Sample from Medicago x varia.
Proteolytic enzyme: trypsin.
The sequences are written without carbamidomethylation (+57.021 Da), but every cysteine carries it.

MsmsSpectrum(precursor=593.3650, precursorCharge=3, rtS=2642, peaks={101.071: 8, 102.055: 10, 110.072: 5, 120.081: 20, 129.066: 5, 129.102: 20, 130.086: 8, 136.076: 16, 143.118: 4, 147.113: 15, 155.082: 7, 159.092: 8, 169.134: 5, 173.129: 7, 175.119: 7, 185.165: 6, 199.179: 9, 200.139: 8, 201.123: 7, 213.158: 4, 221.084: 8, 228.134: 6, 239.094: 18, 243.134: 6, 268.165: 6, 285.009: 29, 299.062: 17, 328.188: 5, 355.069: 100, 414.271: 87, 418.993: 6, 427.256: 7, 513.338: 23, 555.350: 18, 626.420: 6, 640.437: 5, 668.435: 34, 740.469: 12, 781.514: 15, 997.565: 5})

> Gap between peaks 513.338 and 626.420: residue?
The spacing of 113.082 matches leucine or isoleucine (L/I), whose residue mass is 113.084.

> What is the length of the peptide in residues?
The peptide is 16 residues long.

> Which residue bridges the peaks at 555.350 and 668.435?
The residue matching the gap of 113.085 is leucine or isoleucine (L/I), residue mass 113.084.

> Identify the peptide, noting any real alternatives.
KIVDVLIEQNIVPGIK
Reliability: 99%

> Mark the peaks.
147.113 = y1 +K, 414.271 = y4 +PGI, 513.338 = y5 +V, 626.420 = y6 +I, 740.469 = y7 +N, 997.565 = y9 +EQ, 555.350 = b5, 668.435 = b6 +L, 781.514 = b7 +I, 129.102 = y1-H2O, 130.086 = y1-NH3, 640.437 = a6, 268.165 = internal PGI, 328.188 = internal IVD, 427.256 = internal IVDV, 101.071 = immonium Q, 102.055 = immonium E

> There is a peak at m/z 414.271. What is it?
Ion y4 is the peak at m/z 414.271: the last 4 residues (PGIK), charge 1+.

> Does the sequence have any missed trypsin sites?
Yes, 1: after K1.

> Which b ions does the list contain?
b5, b6 and b7.